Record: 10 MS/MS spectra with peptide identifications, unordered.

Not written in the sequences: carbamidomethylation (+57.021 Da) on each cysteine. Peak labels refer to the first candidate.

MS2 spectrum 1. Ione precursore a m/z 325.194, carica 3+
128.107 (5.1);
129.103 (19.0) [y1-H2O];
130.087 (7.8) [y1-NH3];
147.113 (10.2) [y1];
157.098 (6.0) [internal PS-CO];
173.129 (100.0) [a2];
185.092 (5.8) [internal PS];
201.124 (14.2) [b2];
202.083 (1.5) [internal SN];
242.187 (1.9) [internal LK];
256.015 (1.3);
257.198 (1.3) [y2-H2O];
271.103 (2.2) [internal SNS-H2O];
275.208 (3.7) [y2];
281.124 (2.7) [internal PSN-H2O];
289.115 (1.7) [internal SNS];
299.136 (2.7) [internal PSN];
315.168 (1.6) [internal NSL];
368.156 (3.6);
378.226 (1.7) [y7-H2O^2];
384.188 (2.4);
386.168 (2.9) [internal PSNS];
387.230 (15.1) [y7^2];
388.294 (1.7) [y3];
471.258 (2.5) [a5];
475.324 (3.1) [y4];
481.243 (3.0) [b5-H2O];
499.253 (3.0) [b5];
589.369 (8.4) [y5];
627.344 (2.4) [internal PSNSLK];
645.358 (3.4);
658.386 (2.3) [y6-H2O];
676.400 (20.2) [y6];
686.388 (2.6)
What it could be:
- SLPSNSLKK, 0.99
Modifications: none
Cleavages seen: 7 of 8

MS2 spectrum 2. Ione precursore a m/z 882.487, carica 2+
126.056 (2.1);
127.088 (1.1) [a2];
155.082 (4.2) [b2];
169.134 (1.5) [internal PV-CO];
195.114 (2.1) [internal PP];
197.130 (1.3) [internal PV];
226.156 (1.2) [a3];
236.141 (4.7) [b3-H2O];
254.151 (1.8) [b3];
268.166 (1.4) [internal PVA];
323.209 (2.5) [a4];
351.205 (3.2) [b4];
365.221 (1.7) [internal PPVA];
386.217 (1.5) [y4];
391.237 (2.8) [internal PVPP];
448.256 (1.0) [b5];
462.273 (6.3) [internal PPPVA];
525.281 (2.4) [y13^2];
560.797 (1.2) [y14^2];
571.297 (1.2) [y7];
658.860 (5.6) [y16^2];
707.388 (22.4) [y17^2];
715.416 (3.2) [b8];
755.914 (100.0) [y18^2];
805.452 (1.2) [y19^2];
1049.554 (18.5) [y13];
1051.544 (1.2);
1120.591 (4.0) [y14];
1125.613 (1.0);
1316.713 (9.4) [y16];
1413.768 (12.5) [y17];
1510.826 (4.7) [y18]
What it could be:
- GPVPPPVAPGGPGLGGAPGGR, 0.90
Modifications: none
Cleavages seen: 8 of 20

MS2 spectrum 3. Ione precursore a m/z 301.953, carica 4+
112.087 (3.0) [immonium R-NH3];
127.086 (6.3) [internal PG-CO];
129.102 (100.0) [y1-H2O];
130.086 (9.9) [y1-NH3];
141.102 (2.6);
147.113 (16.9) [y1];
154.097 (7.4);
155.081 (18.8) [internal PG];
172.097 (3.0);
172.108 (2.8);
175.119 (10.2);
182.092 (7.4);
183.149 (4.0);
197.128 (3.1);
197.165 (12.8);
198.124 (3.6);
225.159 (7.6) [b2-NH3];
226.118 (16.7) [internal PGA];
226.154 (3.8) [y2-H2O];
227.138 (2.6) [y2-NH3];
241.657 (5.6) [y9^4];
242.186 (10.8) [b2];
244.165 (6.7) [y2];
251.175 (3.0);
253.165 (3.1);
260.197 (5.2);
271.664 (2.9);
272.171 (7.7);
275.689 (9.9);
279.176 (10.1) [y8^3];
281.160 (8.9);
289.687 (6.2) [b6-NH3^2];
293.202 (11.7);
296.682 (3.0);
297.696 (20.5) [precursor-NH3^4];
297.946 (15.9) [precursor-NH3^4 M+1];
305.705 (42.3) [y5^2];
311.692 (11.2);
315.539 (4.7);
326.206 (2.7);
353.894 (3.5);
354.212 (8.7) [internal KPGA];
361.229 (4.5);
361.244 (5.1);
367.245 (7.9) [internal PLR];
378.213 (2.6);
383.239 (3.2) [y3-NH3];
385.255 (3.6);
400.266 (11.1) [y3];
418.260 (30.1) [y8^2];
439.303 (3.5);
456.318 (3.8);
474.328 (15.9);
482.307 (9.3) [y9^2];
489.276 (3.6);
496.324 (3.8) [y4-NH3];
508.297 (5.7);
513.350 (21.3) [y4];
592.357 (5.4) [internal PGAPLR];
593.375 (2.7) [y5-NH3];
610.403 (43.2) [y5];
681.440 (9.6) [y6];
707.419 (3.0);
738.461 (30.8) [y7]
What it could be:
- KLKPGAPLRPK, 0.99
Modifications: none
Cleavages seen: 9 of 10

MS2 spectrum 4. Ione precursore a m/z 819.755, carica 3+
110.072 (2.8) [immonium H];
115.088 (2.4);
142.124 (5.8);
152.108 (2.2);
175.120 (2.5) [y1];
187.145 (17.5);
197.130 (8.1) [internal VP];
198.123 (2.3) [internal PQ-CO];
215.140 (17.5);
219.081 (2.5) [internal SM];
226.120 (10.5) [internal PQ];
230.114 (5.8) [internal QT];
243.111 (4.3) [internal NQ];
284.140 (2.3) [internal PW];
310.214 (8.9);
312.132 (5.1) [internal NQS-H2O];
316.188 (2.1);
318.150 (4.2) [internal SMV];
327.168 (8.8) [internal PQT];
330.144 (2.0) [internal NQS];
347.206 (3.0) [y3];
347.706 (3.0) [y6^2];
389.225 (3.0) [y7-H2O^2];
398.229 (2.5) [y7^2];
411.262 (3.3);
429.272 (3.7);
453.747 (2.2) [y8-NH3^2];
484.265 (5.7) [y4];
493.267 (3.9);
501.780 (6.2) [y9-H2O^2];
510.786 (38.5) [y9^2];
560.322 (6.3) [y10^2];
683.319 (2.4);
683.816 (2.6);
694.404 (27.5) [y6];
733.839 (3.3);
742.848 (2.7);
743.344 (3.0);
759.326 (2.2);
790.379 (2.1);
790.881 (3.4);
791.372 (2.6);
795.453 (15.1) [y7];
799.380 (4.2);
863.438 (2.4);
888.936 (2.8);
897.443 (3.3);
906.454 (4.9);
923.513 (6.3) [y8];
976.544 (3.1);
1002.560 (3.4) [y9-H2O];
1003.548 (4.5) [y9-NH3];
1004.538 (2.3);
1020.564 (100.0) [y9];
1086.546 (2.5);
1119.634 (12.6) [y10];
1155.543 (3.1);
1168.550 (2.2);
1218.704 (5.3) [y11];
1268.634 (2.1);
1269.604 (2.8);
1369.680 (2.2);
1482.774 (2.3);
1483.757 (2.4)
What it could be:
- MNHPWINQSMVVPQTPLHTAR, 0.90
Modifications: none
Cleavages seen: 9 of 20

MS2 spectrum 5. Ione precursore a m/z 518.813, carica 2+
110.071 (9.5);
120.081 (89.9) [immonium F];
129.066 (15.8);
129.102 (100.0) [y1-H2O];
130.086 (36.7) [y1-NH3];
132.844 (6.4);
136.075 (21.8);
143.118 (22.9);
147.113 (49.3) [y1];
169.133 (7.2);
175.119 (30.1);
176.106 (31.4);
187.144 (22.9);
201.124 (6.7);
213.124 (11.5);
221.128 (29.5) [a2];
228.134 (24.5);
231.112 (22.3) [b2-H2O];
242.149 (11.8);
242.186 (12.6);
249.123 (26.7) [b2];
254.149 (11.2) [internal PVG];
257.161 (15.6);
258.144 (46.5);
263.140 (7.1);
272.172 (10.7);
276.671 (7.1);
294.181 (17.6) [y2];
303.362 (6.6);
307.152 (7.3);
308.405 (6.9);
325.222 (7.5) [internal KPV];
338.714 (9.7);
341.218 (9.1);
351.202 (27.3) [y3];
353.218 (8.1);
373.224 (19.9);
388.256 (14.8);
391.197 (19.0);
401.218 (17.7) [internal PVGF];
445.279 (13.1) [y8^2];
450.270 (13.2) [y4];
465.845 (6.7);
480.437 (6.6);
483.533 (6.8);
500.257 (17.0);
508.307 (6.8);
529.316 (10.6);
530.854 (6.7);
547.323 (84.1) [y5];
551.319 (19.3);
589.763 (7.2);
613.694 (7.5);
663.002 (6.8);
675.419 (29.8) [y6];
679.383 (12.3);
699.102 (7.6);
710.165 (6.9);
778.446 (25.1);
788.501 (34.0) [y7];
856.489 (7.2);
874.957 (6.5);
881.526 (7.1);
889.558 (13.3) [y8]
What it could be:
- FTIKPVGFK, 0.99
Modifications: none
Cleavages seen: 8 of 8

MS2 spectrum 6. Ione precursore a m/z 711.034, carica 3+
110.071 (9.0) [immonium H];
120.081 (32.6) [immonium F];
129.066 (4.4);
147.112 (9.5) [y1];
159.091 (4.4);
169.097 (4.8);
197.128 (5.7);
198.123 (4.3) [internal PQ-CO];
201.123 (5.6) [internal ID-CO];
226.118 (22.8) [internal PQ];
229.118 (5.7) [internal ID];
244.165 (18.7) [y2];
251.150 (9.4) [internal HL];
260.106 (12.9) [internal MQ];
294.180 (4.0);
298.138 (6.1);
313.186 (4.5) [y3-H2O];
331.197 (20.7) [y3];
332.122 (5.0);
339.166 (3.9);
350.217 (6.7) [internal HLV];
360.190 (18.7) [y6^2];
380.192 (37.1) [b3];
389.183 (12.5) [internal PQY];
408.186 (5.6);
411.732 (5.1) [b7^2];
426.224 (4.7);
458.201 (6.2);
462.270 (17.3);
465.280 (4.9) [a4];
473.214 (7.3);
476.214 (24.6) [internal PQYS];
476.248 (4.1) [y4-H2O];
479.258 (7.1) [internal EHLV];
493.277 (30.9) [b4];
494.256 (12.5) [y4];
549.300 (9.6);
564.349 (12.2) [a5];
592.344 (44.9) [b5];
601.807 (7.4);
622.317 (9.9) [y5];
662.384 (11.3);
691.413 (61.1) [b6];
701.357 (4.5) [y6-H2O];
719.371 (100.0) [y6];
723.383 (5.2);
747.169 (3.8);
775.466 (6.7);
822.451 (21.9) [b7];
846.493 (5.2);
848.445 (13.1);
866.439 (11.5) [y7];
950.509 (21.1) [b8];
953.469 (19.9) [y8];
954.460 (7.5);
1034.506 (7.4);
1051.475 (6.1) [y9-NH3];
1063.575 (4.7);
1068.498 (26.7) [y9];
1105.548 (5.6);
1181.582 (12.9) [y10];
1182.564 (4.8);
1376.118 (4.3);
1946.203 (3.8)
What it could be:
- LEHLVVMQIDSFPQYSPK, 0.99
Modifications: none
Cleavages seen: 15 of 17

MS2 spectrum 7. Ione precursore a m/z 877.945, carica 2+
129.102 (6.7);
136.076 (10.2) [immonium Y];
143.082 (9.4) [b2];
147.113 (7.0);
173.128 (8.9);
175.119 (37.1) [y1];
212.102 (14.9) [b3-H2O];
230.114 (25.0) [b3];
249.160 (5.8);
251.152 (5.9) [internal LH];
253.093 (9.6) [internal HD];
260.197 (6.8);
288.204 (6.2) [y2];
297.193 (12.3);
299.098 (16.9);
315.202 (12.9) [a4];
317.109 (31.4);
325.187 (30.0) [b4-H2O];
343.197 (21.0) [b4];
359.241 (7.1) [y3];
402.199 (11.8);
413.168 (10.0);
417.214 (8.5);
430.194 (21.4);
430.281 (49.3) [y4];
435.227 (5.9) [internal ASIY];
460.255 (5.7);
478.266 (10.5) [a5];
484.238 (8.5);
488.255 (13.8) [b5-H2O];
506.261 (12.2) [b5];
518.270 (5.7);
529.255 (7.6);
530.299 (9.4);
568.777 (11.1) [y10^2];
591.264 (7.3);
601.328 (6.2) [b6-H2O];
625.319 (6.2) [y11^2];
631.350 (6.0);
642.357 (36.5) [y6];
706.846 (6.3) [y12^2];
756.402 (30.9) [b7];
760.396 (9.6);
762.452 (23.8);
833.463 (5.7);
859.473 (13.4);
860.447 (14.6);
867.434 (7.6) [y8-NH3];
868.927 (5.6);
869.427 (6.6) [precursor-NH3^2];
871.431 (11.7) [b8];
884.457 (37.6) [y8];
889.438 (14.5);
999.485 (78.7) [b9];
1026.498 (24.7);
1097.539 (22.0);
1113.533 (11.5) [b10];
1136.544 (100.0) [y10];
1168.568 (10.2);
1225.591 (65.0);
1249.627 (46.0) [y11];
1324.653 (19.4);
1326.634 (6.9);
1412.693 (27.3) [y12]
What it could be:
- AASIYLHDQNPDAALR, 0.99
Modifications: none
Cleavages seen: 13 of 15

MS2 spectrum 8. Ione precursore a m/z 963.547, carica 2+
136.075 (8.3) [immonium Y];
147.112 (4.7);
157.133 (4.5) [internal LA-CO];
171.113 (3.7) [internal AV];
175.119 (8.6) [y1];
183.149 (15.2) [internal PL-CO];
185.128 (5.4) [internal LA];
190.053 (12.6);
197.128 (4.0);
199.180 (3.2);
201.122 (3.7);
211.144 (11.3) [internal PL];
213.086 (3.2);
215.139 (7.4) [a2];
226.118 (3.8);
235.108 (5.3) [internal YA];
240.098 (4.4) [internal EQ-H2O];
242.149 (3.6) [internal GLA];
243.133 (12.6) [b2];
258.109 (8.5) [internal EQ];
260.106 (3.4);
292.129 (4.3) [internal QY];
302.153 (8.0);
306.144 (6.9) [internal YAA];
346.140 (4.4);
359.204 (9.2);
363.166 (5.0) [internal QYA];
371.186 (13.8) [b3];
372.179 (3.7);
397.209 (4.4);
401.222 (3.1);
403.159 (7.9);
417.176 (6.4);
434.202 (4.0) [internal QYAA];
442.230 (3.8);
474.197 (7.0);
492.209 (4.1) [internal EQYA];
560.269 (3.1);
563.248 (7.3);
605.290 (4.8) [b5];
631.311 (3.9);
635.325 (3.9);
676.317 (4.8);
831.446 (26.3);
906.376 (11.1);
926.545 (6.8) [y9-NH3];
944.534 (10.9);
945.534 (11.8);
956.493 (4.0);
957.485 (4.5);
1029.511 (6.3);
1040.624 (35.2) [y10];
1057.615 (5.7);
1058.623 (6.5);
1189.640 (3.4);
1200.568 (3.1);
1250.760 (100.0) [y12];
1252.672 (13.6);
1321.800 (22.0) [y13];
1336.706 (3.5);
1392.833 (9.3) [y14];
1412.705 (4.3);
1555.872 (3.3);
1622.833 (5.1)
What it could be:
- IEQYAAPLPPAVFLGLAR, 0.90
Modifications: none
Cleavages seen: 7 of 17

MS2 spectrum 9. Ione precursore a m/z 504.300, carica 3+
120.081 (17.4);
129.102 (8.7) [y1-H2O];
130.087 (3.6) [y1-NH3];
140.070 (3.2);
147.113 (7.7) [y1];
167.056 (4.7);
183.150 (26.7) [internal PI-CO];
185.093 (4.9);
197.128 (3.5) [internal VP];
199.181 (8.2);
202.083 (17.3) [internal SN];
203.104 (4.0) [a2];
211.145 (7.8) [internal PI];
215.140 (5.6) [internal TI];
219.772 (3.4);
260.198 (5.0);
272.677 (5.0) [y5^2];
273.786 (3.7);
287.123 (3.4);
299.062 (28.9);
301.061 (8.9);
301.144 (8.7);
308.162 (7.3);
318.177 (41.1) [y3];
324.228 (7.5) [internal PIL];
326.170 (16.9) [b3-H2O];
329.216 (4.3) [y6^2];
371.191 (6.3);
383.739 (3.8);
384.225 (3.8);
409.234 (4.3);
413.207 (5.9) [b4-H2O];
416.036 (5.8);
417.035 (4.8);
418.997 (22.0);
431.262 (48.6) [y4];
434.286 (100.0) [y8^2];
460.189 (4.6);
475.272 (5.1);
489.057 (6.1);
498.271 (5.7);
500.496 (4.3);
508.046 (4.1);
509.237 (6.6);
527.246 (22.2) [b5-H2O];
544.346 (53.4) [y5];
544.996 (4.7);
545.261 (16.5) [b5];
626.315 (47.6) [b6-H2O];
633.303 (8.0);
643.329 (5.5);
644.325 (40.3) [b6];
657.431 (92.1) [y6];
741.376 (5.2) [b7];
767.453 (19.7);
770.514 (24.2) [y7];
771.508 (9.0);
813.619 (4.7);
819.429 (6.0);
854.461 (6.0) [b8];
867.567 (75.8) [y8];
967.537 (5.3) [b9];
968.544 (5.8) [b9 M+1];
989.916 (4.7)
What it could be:
- ETISNVPILILGNK, 0.99
Modifications: none
Cleavages seen: 8 of 13

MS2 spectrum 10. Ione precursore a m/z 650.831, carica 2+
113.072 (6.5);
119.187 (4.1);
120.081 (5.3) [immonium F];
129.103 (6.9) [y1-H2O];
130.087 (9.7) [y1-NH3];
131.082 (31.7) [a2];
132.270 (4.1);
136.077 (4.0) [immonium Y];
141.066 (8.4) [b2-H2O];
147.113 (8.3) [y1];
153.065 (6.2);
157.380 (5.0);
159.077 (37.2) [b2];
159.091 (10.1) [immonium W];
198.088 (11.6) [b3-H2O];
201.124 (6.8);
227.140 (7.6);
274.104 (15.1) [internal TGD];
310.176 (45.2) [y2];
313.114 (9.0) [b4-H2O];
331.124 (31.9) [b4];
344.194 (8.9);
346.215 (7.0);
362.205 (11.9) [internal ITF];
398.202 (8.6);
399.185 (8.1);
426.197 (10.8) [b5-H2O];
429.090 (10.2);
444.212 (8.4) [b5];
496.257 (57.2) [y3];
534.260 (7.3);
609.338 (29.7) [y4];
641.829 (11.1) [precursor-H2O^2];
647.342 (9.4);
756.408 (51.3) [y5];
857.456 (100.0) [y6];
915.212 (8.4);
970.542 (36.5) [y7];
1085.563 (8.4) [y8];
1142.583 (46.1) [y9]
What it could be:
- GTGDITFLWYK, 0.99
Modifications: none
Cleavages seen: 9 of 10

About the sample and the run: Biological source: Homo sapiens. Dissociation method: HCD.